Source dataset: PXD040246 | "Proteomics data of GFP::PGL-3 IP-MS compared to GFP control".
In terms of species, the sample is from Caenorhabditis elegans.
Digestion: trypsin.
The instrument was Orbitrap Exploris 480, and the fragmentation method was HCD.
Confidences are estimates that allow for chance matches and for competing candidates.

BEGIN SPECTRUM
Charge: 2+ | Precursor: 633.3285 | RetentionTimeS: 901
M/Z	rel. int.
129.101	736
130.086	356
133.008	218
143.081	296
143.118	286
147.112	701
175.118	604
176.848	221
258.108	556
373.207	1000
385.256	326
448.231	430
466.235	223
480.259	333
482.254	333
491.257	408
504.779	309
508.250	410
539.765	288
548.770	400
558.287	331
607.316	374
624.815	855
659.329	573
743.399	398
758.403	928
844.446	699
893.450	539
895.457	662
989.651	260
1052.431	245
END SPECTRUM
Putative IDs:
1. AGELHVTGQPEK (very high)
Mods: none | Chemical formula: C54H88N16O19 | Calculated mass: 1264.6412 Da | Precursor error: +1.0 ppm | Bond coverage: 7 of 11 | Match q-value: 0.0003 | Source protein: Splicing factor 3B subunit 1 domain-containing protein (sftb-1, G5EEQ8) | Taxon: Caenorhabditis elegans | Order not shown by the fragments: A1-E3, G8-Q9, P10-E11
Ions assigned: 373.21 [y3] | 758.40 [y7] | 624.82 [parent-NH3²⁺] | 129.10 [y1-H2O] | 147.11 [y1] | 895.46 [y8] | 659.33 [y6] | 258.11 [b3] | 893.45 [b9] | 448.23 [y8²⁺] | 508.25 [b5] | 607.32 [b6] | 130.09 [y1-NH3] | 558.29 [y5] | 504.78 [y9²⁺]